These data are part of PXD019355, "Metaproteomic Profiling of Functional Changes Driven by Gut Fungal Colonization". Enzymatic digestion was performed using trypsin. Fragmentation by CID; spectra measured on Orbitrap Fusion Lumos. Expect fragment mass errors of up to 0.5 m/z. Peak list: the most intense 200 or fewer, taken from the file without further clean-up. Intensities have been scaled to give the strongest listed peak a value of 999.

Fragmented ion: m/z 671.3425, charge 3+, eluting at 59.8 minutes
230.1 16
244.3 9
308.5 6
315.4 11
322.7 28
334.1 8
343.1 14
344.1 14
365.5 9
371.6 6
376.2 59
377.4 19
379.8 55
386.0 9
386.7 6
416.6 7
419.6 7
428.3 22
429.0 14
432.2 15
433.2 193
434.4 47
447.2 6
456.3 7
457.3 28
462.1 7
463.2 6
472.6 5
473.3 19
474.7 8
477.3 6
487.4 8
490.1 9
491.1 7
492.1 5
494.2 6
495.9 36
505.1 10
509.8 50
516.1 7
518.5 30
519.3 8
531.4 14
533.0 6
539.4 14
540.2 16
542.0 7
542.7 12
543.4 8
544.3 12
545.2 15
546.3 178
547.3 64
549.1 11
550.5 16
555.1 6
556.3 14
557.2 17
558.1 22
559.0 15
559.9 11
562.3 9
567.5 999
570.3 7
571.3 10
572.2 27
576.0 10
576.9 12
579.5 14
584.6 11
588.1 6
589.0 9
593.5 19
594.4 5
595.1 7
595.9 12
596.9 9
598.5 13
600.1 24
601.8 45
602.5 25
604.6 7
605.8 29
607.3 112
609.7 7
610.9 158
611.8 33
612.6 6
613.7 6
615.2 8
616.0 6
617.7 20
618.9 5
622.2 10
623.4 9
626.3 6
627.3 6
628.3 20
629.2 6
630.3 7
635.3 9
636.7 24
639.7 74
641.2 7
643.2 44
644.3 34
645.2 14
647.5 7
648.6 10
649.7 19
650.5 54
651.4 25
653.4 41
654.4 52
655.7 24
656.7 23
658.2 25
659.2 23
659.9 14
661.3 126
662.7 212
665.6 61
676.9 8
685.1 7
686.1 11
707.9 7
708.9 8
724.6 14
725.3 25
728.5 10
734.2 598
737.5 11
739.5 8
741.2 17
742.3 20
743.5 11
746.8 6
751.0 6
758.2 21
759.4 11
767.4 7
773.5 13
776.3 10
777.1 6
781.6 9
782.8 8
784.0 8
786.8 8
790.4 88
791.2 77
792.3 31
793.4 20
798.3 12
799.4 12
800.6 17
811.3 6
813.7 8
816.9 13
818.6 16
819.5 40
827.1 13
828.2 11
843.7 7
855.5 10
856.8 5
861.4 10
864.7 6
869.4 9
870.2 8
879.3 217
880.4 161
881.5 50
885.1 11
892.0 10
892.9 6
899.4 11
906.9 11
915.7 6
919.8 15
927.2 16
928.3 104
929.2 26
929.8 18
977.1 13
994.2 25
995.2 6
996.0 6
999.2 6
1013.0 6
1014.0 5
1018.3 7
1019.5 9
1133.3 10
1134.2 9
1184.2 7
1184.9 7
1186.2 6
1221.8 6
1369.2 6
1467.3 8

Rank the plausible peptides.
(tmt)-REENPYDSMDIGK(tmt)
Confidence in the match: 99%

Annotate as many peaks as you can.
376.2 y1 | 433.2 y2 | 546.3 y3 | 661.3 y4 | 879.3 y6 | 322.7 b3(2+) | 758.2 b4 | 379.8 b4(2+) | 428.3 b5(2+) | 509.8 b6(2+) | 567.5 b7(2+) | 610.9 b8(2+) | 734.2 b10(2+) | 790.4 b11(2+) | 601.8 b8-H2O(2+) | 434.4 y2 isotope | 547.3 y3 isotope | 759.4 b4 isotope

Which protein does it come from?
Angiotensin-converting enzyme 2 (Ace2, Q8R0I0), residues 776 to 788.

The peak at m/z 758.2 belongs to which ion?
m/z 758.2: b4, the first 4 residues (REEN), charge 1+.